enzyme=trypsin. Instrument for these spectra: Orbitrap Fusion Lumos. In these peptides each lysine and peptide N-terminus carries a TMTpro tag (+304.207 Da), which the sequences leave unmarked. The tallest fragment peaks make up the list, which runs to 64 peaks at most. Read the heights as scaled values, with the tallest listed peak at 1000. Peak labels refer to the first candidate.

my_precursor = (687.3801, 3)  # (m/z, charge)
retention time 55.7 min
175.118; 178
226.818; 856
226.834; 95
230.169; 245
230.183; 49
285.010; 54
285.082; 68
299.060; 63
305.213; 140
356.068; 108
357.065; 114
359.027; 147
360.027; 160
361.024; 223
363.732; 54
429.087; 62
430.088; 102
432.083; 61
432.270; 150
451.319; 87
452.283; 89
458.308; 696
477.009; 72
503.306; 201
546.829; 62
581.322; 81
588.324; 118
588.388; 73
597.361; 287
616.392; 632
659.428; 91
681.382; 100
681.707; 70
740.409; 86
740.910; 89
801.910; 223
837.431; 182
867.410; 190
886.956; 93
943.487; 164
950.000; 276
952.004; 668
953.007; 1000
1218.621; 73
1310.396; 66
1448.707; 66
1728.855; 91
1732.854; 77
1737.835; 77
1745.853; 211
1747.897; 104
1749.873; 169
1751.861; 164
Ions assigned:
y1 +R: 175.12
y4 +AVL: 458.31
y7^2 +SKD: 546.83
y8^2 +T: 597.36
y11^2 +GND: 740.41
b1 +F: 452.28
b2 +E: 581.32
b5 +GND: 867.41
b9^2: 801.91
b10^2 +A: 837.43
b11^2 +V: 886.96
p-H2O^3: 681.38
p-NH3^3: 681.71
cleaved tag: 305.21
y11^2 13C: 740.91
Plausible peptides:
1. FEGNDTSKDAVLR 99%
Theoretical neutral mass: 2059.1195 Da | Precursor mass error: -0.5 ppm | Share of listed intensity explained: 27% | Bonds covered: 8 of 12 | Measured neutral mass: 2059.118 Da